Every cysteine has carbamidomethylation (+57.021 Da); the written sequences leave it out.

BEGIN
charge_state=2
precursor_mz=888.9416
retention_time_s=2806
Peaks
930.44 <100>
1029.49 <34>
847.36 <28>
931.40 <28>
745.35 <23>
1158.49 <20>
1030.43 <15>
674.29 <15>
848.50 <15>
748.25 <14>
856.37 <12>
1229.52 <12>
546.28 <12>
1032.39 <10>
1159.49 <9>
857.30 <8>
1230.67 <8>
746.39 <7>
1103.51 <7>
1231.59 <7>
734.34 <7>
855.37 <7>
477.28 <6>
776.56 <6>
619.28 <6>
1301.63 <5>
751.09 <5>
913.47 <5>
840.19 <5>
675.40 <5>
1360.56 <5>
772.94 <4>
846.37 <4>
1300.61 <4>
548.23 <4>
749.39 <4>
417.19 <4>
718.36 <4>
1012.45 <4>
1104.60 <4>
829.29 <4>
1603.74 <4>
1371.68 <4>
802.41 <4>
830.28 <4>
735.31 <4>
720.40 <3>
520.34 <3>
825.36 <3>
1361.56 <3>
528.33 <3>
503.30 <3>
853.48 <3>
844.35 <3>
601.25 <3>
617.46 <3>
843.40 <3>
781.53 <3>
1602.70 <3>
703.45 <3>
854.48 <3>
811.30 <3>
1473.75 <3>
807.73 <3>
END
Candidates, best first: {"YIEAAAEVGQAQELER": 0.99}
Chemical formula: C76H121N21O28
Calculated mass: 1775.8690 Da
Precursor error: -0.2 ppm
Explained intensity: 84%
Bonds covered: 12 of 15
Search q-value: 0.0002
Source protein: Clathrin heavy chain (TCDM_03193, V5BJW2)
Protein positions: 746-761
Taxon: Trypanosoma cruzi
Neutral mass: 1775.869 Da
Order taken from the database: Y1-E3, G9-Q10
Ion assignments: 417.19 = y3, 477.28 = b4, 520.34 = a5, 528.33 = y4-H2O, 546.28 = y4, 548.23 = b5, 601.25 = b6-H2O, 619.28 = b6, 674.29 = y5, 675.40 = y5 M+1, 720.40 = a7, 745.35 = y6, 746.39 = y6 M+1, 748.25 = b7, 749.39 = b7 M+1, 829.29 = b8-H2O, 847.36 = b8, 848.50 = b8 M+1, 855.37 = y7-H2O, 856.37 = y7-NH3, 857.30 = y7-NH3 M+1, 913.47 = y8-NH3, 930.44 = y8, 931.40 = y8 M+1, 1012.45 = y9-NH3, 1029.49 = y9, 1030.43 = y9 M+1, 1032.39 = b10, 1103.51 = b11, 1104.60 = b11 M+1, 1158.49 = y10, 1159.49 = y10 M+1, 1229.52 = y11, 1230.67 = y11 M+1, 1231.59 = b12, 1300.61 = y12, 1360.56 = b13, 1361.56 = b13 M+1, 1371.68 = y13, 1473.75 = b14, 1602.70 = b15

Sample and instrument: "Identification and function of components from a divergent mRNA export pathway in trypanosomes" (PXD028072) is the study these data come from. Organism of origin: Trypanosoma cruzi Dm28c. Experimental condition: strain: Dm28c; genotype: wild type. Proteins were proteolysed with trypsin. MS/MS acquired on LTQ Orbitrap XL ETD. Expect fragment mass errors of up to 0.5 m/z.